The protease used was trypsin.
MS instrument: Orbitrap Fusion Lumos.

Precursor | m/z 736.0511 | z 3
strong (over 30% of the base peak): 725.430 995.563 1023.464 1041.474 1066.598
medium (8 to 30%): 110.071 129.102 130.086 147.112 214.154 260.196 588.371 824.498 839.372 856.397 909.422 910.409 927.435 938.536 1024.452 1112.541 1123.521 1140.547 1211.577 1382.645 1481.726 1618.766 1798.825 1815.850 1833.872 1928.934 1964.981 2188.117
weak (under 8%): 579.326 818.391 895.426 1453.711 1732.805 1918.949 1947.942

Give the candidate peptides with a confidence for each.
QIMRPDDANVAGNVHGGTILK
Confidence in the match: almost certain
Not ruled out: none

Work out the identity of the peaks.
110.071 imm. H | 129.102 y1-H2O | 130.086 y1-NH3 | 147.112 y1 | 214.154 a2 | 260.196 y2 | 588.371 y6 | 725.430 y7 | 824.498 y8 | 839.372 b7-NH3 | 856.397 b7 | 909.422 b8-H2O | 910.409 b8-NH3 | 927.435 b8 | 938.536 y9 | 995.563 y10 | 1023.464 b9-H2O | 1024.452 b9-NH3 | 1041.474 b9 | 1066.598 y11 | 1123.521 b10-NH3 | 1140.547 b10 | 1211.577 b11 | 1382.645 b13 | 1453.711 a14 | 1481.726 b14 | 1618.766 b15 | 1732.805 b17 | 1815.850 b18-H2O | 1833.872 b18 | 1928.934 b19-H2O | 1964.981 y19

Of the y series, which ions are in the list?
y1, y2, y6, y7, y8, y9, y10, y11 and y19.

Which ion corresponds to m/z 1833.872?
The ion at m/z 1833.872 is b18, corresponding to the first 18 residues (QIMRPDDANVAGNVHGGT), charge 1+.

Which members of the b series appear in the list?
b7, b8, b9, b10, b11, b13, b14, b15, b17 and b18.

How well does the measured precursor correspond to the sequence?
Calculated m/z 736.0514 implies an error of -0.4 ppm.